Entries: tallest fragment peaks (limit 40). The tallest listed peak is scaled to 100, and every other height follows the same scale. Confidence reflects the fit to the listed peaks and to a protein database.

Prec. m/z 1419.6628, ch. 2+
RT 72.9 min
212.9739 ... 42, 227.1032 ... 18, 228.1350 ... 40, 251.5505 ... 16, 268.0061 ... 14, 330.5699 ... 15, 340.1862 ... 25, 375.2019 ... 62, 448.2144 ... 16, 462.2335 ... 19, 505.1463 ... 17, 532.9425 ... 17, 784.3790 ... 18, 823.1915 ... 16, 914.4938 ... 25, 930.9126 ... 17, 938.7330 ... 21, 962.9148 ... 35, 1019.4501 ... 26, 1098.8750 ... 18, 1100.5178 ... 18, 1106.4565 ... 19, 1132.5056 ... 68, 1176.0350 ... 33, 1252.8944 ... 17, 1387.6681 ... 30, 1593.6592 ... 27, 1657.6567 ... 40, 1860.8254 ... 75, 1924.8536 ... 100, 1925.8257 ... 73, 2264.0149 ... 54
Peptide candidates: {"LNFLSPELPAVSEFSTSETM[Oxidation]GHSADR": "fairly high, 90%"}
PTMs: oxidation on M20
Formula: C122H188N32O44S
Calculated monoisotopic mass: 2837.3178 Da
Mass error: -2.4 ppm
Matched intensity: 68%
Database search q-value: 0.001
Protein: Trifunctional enzyme subunit beta, mitochondrial (HADHB, O46629)
Protein positions: 205-230
Taxon: Bos taurus
Observed mass: 2837.311 Da
Ions assigned: int. PE (227.1032), b2 (228.1350), int. PEL (340.1862), b3 (375.2019), y4 (448.2144), int. NFLS (462.2335), b7-NH3 (784.3790), b8 (914.4938), y18++ (962.9148), y19++ (1019.4501), y10 (1106.4565), y21++ (1132.5056), y22++ (1176.0350), precursor-CH4SO++ (1387.6681), y15 (1657.6567), y18-CH4SO (1860.8254), y18 (1924.8536), y21 (2264.0149)

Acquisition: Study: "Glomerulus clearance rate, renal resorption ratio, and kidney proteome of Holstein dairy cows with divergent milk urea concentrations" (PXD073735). The specimen is from Bos taurus. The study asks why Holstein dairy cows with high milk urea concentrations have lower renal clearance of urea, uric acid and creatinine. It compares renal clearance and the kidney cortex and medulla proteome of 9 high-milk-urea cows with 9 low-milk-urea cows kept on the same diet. Experimental condition: strain: German Holstein; material: kidney cortex and medulla; medium: total mixed ration, 15% crude protein. Digestion of the proteins employed trypsin. MS used: Q Exactive HF.